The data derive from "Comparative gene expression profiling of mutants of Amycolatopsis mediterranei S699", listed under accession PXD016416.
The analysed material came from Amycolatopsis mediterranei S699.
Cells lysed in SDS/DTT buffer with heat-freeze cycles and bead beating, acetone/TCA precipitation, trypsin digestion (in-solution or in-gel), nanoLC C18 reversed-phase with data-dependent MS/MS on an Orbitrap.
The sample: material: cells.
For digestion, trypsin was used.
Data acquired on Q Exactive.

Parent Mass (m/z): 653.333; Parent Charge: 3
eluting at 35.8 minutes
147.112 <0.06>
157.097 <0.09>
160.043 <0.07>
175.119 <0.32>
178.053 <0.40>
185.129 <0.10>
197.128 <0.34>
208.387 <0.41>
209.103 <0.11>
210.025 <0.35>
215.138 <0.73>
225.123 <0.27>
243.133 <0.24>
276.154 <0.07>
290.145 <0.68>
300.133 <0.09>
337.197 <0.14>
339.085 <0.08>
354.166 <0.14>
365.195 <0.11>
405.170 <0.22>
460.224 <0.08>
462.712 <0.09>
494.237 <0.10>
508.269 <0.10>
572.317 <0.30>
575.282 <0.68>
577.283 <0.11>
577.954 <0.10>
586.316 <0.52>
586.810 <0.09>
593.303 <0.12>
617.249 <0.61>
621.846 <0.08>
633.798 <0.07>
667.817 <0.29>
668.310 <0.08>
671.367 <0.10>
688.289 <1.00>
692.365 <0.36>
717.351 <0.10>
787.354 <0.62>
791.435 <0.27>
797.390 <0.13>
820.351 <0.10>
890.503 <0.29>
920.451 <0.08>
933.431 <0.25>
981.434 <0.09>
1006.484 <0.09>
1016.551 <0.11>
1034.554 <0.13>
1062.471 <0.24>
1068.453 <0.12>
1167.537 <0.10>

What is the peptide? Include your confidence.
GVAHEVVVVSGHVAPDDDR (99%)

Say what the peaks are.
157.097 b2; 175.119 y1; 209.103 internal AH; 290.145 y2; 337.197 a4; 365.195 b4; 405.170 y3; 462.712 y8 2+; 494.237 b5; 575.282 b6-H2O; 586.316 b12 2+; 593.303 b6; 617.249 y5; 633.798 y12 2+; 671.367 b14 2+; 688.289 y6; 692.365 b7; 787.354 y7; 791.435 b8; 797.390 y15 2+; 890.503 b9; 981.434 y9; 1016.551 b11-H2O; 1034.554 b11; 1068.453 y10; 1167.537 y11

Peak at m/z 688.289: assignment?
The ion y6 accounts for m/z 688.289: the last 6 residues (APDDDR), charge 1+.